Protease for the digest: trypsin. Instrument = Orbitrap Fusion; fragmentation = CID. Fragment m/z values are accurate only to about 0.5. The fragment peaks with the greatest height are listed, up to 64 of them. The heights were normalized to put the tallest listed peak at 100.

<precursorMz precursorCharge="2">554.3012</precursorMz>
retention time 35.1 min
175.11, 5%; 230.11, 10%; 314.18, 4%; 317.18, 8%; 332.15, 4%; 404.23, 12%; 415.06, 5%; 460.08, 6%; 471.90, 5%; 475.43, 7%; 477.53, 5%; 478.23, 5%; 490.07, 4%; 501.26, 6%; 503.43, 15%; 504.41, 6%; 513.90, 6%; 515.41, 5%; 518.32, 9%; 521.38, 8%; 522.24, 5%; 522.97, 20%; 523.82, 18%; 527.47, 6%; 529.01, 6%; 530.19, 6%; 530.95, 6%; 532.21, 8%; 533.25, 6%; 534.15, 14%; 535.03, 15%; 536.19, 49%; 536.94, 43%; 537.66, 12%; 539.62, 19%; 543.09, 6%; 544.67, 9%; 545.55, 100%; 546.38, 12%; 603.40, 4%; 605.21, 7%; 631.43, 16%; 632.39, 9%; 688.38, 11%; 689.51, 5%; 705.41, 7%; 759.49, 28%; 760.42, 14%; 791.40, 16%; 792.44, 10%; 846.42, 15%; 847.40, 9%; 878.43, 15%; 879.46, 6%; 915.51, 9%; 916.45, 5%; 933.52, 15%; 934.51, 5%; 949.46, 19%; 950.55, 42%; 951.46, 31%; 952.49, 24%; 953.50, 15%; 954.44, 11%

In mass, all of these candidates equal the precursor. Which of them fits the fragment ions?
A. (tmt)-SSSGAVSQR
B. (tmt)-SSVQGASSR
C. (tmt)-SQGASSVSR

The answer is B, (tmt)-SSVQGASSR. b and y ions matched in the spectrum: 5 for A, 12 for B and 7 for C.

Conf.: 0.99
Peak assignments:
m/z 175.11: y1 +R
m/z 791.40: y8
m/z 317.18: b1 +(tmt)-S
m/z 404.23: b2 +S
m/z 503.43: b3 +V
m/z 631.43: b4 +Q
m/z 688.38: b5 +G
m/z 759.49: b6 +A
m/z 846.42: b7 +S
m/z 933.52: b8 +S
m/z 332.15: y3-NH3
m/z 915.51: b8-H2O
m/z 475.43: a3
m/z 603.40: a4
m/z 545.55: prec-H2O^2
m/z 504.41: b3 M+1
m/z 632.39: b4 M+1
m/z 689.51: b5 M+1
m/z 760.42: b6 M+1
m/z 792.44: y8 M+1
m/z 847.40: b7 M+1
m/z 934.51: b8 M+1